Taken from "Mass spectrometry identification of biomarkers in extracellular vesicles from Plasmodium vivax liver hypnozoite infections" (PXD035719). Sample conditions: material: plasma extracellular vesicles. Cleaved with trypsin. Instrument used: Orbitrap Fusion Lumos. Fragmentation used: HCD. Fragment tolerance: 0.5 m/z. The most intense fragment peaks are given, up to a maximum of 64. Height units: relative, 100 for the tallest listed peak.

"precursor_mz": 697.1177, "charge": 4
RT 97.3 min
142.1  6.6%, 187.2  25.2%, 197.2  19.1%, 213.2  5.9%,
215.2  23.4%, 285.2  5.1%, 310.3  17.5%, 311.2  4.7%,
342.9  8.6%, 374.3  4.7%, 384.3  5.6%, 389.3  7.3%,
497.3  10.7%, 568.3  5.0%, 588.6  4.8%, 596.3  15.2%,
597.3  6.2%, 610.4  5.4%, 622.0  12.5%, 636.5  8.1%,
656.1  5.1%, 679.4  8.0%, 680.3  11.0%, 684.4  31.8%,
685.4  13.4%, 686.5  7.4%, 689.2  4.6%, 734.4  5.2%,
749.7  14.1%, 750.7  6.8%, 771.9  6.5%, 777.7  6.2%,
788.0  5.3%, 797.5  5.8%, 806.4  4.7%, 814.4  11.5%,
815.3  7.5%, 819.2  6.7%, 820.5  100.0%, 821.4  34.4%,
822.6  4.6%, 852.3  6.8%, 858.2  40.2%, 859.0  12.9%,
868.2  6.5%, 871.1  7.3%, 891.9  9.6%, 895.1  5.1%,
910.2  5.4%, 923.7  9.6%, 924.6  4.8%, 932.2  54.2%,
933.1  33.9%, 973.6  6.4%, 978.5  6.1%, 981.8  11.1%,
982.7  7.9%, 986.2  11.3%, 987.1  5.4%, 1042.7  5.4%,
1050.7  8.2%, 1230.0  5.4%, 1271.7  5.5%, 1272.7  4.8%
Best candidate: LTLPDFHVPEITIPEFTIPNVNLK + a calcium ion in place of two protons (+37.947 Da) (site open) (0.90)
Precursor neutral mass: 2784.442 Da
Annotated peaks:
ion	m/z
y21+++	820.5
y16++	932.2
y22+++	858.2
y6	684.4
a2	187.2
b2	215.2
b2-H2O	197.2
b3-H2O	310.3
y6 isotope	685.4
y21-H2O+++ or y21-NH3+++	814.4
b17-H2O++	986.2
y17++	981.8
y23+++	891.9
y6++	342.9
y11++	636.5
b15++	871.1
y7	797.5
y11	1271.7
y21++	1230.0
y11 isotope	1272.7
y3	374.3